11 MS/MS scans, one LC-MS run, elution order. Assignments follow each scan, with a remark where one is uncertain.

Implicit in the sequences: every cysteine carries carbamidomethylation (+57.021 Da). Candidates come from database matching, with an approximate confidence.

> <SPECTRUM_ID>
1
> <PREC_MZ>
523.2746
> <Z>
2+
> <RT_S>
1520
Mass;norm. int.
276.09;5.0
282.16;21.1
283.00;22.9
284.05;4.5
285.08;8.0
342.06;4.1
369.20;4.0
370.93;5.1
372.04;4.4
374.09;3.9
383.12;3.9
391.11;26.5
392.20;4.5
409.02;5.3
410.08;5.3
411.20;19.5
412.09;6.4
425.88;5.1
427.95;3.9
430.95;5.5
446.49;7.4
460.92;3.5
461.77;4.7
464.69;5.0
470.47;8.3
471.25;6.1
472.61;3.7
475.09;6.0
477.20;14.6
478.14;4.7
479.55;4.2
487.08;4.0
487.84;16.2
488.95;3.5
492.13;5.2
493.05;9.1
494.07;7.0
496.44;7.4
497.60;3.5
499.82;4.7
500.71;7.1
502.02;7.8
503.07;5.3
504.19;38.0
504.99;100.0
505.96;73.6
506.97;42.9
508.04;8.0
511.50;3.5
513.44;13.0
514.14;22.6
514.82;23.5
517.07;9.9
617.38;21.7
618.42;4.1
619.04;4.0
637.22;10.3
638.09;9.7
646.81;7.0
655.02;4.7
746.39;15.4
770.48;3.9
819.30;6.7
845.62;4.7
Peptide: none found

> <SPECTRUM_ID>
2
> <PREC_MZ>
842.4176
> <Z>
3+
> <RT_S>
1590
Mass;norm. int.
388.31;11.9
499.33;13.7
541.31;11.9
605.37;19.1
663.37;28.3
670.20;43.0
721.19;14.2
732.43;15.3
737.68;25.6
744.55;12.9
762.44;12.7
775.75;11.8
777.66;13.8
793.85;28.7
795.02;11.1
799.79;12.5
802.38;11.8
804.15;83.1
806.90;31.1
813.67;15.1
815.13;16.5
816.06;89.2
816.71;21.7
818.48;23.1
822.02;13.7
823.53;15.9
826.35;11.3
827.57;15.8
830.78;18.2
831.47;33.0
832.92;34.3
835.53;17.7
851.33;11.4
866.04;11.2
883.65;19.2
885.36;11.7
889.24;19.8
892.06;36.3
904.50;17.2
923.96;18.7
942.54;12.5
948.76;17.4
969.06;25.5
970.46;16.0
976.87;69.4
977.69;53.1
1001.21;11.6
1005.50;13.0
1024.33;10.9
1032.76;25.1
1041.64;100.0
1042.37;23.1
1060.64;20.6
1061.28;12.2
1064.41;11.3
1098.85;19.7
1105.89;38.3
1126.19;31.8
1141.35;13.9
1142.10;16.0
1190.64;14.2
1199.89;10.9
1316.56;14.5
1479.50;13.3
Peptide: DAEKEGLISEDELHQGEKEIQK
Estimated probability: 99%
Alternative assignments: none in contention
Elemental formula: C106H173N29O42
Calculated monoisotopic mass: 2524.2293 Da
Precursor mass error: +0.7 ppm
Bond coverage: 12 of 21
Fragment matches: 388.31 y3, 499.33 y4-H2O, 605.37 y10^2, 670.20 y11^2, 737.68 y19^3, 804.15 y21^3, 831.47 y7, 835.53 y14^2, 892.06 y15^2, 942.54 y8-NH3, 948.76 y16^2, 976.87 y17^2, 1041.64 y18^2, 1060.64 b19-H2O^2, 1105.89 y19^2, 1126.19 b20^2, 1316.56 b12

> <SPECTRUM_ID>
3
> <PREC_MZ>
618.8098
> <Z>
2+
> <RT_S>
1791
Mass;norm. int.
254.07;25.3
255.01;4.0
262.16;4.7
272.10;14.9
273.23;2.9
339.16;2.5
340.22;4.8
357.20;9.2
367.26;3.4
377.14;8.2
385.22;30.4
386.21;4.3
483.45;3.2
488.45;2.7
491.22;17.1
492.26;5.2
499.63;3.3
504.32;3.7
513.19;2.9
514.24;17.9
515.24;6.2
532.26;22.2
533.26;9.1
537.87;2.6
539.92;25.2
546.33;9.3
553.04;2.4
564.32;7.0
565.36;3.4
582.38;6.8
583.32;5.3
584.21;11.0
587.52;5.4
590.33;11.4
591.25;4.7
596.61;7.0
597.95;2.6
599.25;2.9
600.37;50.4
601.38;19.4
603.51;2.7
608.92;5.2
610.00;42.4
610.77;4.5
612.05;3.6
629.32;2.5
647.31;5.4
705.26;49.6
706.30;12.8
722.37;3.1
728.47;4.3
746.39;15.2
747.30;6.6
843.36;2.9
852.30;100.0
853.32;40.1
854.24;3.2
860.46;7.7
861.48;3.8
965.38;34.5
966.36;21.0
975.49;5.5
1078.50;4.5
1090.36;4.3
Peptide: unidentified

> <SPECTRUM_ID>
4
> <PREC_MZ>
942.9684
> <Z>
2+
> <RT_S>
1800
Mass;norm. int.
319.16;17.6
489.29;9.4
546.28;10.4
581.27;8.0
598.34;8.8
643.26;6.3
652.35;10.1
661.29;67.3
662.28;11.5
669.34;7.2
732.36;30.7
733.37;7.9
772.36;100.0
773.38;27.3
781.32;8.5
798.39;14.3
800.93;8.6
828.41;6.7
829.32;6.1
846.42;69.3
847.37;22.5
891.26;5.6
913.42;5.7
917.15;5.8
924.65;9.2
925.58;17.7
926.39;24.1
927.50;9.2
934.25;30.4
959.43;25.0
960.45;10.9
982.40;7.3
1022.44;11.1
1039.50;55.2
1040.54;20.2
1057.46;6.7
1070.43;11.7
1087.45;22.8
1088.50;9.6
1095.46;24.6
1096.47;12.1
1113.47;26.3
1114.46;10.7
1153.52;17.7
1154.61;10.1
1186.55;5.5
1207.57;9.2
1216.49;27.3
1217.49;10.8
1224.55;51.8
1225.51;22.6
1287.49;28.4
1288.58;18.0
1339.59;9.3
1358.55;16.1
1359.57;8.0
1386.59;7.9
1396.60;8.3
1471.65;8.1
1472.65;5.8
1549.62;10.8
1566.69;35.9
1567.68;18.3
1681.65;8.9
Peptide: unidentified

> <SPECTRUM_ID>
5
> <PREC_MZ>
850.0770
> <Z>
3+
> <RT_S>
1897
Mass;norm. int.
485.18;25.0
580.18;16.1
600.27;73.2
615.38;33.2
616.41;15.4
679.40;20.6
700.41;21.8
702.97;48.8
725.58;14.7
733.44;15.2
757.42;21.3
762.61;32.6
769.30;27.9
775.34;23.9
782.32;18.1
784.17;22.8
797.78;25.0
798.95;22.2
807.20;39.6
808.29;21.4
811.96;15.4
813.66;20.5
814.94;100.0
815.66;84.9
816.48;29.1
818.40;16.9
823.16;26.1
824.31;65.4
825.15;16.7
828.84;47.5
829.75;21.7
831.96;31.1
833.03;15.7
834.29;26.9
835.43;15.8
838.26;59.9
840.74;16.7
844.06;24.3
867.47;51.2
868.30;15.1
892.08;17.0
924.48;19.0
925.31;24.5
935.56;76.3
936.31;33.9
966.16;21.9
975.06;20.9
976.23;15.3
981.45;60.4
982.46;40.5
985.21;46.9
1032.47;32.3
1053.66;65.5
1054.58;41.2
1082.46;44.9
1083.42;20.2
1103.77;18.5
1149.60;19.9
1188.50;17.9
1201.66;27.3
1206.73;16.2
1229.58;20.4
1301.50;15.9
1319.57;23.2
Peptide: no peptide assigned

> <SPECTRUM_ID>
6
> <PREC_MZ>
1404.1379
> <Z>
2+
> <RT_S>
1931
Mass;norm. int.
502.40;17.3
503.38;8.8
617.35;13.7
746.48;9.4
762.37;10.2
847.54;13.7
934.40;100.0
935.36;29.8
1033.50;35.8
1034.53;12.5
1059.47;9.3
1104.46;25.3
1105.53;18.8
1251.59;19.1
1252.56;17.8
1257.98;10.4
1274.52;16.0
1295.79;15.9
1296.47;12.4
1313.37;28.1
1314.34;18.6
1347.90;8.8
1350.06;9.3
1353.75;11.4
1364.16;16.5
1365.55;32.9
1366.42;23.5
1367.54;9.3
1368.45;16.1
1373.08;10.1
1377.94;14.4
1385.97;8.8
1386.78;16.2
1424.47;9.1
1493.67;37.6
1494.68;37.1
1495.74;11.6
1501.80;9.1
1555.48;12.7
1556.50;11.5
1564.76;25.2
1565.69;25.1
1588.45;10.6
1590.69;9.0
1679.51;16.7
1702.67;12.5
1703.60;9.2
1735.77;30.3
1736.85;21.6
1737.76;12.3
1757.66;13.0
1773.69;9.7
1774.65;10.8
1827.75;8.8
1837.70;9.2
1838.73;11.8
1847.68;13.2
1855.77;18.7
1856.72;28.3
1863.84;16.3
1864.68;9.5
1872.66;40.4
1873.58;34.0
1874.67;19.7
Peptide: unidentified

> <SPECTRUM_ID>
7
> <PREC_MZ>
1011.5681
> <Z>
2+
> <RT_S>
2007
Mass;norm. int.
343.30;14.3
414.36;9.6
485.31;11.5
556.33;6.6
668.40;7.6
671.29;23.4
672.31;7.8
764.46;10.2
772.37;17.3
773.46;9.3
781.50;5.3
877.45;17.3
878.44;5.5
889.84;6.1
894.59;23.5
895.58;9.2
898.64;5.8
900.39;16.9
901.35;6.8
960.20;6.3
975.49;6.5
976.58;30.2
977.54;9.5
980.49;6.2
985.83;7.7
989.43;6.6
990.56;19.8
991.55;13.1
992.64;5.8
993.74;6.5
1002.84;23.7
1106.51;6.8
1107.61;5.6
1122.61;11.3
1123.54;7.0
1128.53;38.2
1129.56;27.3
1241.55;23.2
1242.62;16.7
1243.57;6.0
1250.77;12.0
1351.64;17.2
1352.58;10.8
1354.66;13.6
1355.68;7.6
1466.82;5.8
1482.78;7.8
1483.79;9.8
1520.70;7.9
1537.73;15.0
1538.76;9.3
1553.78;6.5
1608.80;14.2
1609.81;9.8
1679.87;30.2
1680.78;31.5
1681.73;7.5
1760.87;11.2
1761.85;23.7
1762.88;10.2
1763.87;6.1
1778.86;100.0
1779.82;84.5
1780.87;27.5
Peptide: unassigned

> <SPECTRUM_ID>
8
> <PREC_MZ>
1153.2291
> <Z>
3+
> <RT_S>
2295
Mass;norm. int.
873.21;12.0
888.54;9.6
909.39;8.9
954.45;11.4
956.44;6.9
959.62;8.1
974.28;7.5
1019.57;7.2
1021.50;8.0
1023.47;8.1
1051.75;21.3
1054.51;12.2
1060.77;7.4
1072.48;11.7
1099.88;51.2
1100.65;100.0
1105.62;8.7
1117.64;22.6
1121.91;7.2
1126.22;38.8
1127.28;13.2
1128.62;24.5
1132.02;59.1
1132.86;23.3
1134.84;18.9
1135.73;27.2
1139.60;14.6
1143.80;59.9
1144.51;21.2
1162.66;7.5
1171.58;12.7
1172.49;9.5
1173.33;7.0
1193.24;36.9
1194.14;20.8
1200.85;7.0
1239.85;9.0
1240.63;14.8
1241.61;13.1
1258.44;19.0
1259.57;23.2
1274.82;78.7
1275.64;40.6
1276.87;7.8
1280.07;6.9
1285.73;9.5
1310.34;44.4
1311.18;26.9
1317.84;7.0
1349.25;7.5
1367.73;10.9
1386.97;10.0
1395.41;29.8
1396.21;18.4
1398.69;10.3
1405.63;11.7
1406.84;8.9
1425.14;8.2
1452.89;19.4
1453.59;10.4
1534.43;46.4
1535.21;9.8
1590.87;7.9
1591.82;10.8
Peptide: no reliable match

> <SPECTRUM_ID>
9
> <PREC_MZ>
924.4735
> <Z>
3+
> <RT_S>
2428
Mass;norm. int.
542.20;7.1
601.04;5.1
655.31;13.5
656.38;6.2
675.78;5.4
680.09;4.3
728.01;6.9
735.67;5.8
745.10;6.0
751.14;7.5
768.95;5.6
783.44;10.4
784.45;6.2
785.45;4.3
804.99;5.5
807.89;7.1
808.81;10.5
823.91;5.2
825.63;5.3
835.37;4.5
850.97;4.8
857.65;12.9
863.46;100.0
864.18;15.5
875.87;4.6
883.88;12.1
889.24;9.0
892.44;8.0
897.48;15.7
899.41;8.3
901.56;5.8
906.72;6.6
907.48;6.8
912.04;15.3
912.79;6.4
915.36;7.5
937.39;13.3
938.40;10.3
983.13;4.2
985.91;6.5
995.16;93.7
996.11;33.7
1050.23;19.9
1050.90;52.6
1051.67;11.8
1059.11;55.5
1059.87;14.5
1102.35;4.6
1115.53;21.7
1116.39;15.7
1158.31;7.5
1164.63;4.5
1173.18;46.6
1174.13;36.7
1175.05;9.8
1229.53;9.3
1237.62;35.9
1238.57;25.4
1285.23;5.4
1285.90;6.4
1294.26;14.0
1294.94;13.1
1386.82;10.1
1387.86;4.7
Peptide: unassigned

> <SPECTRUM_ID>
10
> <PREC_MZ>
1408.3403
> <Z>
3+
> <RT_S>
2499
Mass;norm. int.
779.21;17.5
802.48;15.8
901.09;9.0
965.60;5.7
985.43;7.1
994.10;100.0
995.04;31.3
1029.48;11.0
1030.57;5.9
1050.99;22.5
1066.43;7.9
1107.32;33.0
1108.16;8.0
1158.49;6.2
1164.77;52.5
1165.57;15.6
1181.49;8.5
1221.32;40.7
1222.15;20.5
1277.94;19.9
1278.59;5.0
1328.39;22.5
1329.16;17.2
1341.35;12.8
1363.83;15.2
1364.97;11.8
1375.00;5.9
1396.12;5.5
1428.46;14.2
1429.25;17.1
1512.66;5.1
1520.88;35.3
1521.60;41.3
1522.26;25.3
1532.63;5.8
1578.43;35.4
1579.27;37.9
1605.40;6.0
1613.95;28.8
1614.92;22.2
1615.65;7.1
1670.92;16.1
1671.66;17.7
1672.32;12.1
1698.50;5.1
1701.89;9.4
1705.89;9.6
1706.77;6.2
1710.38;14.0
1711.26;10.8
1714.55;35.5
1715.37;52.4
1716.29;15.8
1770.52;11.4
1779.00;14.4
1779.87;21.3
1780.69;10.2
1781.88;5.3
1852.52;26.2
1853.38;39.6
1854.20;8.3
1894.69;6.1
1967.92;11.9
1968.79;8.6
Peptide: unassigned

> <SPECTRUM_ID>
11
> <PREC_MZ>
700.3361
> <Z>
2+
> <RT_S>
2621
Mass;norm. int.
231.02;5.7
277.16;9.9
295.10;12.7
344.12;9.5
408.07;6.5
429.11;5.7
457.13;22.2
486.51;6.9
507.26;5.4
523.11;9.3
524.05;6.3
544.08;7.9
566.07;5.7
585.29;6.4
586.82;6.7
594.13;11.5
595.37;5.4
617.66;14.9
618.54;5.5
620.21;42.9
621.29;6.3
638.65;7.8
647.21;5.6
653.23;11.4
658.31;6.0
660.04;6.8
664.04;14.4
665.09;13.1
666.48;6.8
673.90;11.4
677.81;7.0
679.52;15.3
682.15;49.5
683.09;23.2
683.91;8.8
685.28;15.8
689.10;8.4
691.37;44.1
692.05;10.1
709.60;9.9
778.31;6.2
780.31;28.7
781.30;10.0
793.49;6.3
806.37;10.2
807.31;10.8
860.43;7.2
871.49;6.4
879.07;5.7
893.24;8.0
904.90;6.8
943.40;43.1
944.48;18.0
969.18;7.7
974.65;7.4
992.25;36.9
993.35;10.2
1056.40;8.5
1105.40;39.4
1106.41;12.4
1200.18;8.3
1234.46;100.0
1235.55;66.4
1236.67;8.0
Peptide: unidentified

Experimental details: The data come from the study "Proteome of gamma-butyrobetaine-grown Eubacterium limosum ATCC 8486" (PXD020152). Species sampled: Eubacterium limosum. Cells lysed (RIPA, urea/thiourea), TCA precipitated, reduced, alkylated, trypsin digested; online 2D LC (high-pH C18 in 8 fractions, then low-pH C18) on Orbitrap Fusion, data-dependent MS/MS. Conditions of this sample: strain: ATCC 8486; genome: CP019962.1; material: cells; treatment: gamma-butyrobetaine as growth substrate; dose: 50 mM; medium: defined anaerobic low salt medium. Protease used: trypsin. Instrument = Orbitrap Fusion. Expect fragment mass errors of up to 0.5 m/z.